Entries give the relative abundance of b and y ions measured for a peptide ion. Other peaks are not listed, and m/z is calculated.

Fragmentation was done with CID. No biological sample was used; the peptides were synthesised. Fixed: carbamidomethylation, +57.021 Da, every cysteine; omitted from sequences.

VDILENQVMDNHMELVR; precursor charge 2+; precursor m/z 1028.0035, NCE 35
328.187 | 4 <b3>
387.271 | 9 <y3>
441.271 | 3 <b4>
516.314 | 14 <y4>
570.313 | 5 <b5>
622.300 | 3 <y10^2>
647.354 | 23 <y5>
684.356 | 5 <b6>
686.329 | 2 <y11^2>
743.350 | 12 <y12^2>
784.413 | 24 <y6>
807.872 | 15 <y13^2>
812.415 | 14 <b7>
864.414 | 28 <y14^2>
898.456 | 53 <y7>
911.483 | 17 <b8>
920.956 | 54 <y15^2>
940.948 | 1 <b16^2>
978.469 | 7 <y16^2>
1013.483 | 41 <y8>
1042.524 | 2 <b9>
1144.524 | 100 <y9>
1157.551 | 7 <b10>
1243.592 | 55 <y10>
1271.594 | 3 <b11>
1371.651 | 16 <y11>
1408.653 | 14 <b12>
1485.694 | 35 <y12>
1539.693 | 13 <b13>
1614.736 | 17 <y13>
1668.736 | 14 <b14>
1727.820 | 2 <y14>
1781.820 | 6 <b15>
1880.888 | 21 <b16>

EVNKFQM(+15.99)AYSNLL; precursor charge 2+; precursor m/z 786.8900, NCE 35
245.186 | 2 <y2>
359.229 | 2 <y3>
446.261 | 8 <y4>
447.213 | 2 <b7^2>
471.256 | 2 <b4>
564.263 | 4 <b9^2>
607.779 | 3 <b10^2>
609.324 | 5 <y5>
618.325 | 3 <b5>
664.801 | 11 <b11^2>
672.834 | 5 <y11^2>
680.361 | 8 <y6>
721.343 | 100 <b12^2>
746.383 | 9 <b6>
827.397 | 7 <y7>
893.419 | 6 <b7>
955.455 | 5 <y8>
964.456 | 8 <b8>
1102.524 | 2 <y9>
1127.519 | 29 <b9>
1214.551 | 4 <b10>
1328.594 | 3 <b11>

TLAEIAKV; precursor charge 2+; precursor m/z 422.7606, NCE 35
215.139 | 35 <b2>
215.655 | 3 <y4^2>
246.181 | 4 <y2>
286.176 | 6 <b3>
315.695 | 2 <y6^2>
317.218 | 6 <y3>
364.221 | 14 <b7^2>
372.237 | 8 <y7^2>
415.219 | 4 <b4>
430.302 | 5 <y4>
528.303 | 4 <b5>
559.345 | 10 <y5>
599.340 | 8 <b6>
630.382 | 100 <y6>
727.435 | 14 <b7>
743.466 | 1 <y7>

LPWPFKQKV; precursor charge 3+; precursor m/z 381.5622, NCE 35
211.144 | 2 <b2>
373.732 | 2 <y6^2>
466.771 | 14 <y7^2>
513.300 | 2 <b8^2>
515.298 | 100 <y8^2>
746.456 | 6 <y6>

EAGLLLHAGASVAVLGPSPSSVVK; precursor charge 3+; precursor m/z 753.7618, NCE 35
400.729 | 3 <y8^2>
485.782 | 4 <y10^2>
535.316 | 2 <y11^2>
560.311 | 3 <b12^2>
570.835 | 2 <y12^2>
595.830 | 11 <b13^2>
597.361 | 2 <b6>
616.366 | 17 <y6>
645.364 | 49 <b14^2>
701.906 | 82 <b15^2>
703.398 | 15 <y7>
730.417 | 100 <b16^2>
800.451 | 77 <y8>
822.459 | 25 <b18^2>
857.473 | 73 <y9>
914.502 | 3 <b20^2>
933.515 | 2 <b10>
958.018 | 2 <b21^2>
970.557 | 11 <y10>
1007.552 | 8 <b22^2>
1057.086 | 15 <b23^2>
1069.625 | 2 <y11>
1119.616 | 2 <b12>
1140.662 | 3 <y12>
1190.653 | 2 <b13>
1289.721 | 2 <b14>
1459.827 | 2 <b16>

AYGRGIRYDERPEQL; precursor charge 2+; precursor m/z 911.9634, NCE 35
443.717 | 3 <y7^2>
448.230 | 4 <b4>
486.256 | 3 <y4>
526.767 | 3 <b9^2>
642.357 | 13 <y5>
669.339 | 11 <b11^2>
688.352 | 3 <y11^2>
766.402 | 3 <y12^2>
771.400 | 100 <y6>
774.437 | 9 <b7>
782.387 | 24 <b13^2>
794.913 | 3 <y13^2>
846.416 | 26 <b14^2>
876.445 | 11 <y14^2>
886.427 | 9 <y7>
937.500 | 3 <b8>
1049.490 | 4 <y8>
1052.527 | 76 <b9>
1181.570 | 3 <b10>
1375.696 | 3 <y11>